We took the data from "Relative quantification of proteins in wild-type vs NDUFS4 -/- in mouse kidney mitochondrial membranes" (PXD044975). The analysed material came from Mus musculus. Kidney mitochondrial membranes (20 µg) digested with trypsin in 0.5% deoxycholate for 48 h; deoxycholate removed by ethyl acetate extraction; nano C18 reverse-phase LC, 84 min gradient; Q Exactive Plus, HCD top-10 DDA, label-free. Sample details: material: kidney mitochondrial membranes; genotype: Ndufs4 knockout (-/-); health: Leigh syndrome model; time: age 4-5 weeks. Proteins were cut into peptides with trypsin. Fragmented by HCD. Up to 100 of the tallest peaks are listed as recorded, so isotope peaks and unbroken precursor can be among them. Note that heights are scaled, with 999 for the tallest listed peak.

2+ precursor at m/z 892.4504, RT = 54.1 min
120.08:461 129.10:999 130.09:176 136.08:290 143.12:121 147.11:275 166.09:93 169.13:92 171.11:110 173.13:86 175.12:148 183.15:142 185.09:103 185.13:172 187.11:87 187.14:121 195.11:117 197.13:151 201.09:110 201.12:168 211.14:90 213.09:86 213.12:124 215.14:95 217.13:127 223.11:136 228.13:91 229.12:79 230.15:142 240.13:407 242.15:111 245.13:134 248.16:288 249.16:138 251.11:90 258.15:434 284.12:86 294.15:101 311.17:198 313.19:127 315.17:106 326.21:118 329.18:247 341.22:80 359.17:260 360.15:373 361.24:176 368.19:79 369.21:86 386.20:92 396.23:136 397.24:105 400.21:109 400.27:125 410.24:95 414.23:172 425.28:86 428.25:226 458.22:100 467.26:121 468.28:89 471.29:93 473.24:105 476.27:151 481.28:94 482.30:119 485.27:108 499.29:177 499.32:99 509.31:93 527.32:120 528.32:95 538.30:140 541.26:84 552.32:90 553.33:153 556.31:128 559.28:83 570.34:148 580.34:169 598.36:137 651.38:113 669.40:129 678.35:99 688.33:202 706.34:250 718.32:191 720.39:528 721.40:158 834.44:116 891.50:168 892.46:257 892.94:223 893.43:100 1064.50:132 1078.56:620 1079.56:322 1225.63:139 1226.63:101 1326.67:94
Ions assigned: 129.10 (y1-H2O), 1078.56 (y9), 720.39 (y6), 120.08 (Imm-F), 258.15 (b2), 240.13 (b2-H2O), 360.15 (internal PFD), 1079.56 (y9 M+1), 248.16 (y2), 147.11 (y1), 359.17 (internal PFN), 706.34 (b6), 329.18 (b3), 688.33 (b6-H2O), 311.17 (b3-H2O), 718.32 (internal PFNPFD), 361.24 (y3), 130.09 (y1-NH3), 721.40 (y6 M+1), 476.27 (y4), 230.15 (a2), 1225.63 (y10), 1064.50 (b9), 834.44 (y7), 473.24 (internal PFDL), 1226.63 (y10 M+1), 458.22 (b4), 678.35 (a6), 1326.67 (y11), 541.26 (b5-H2O), 559.28 (b5)
Interpretation: KEAETFPFNPFDLTK - 99%
PTMs: none
Molecular formula: C84H122N18O25
Theoretical neutral mass: 1782.8829 Da
Explained intensity: 48%
Bond coverage: 11 of 14
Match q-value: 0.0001
Protein: Catalase (Cat, P24270)
Position in protein: 287-301
Organism: Mus musculus
Observed mass: 1782.886 Da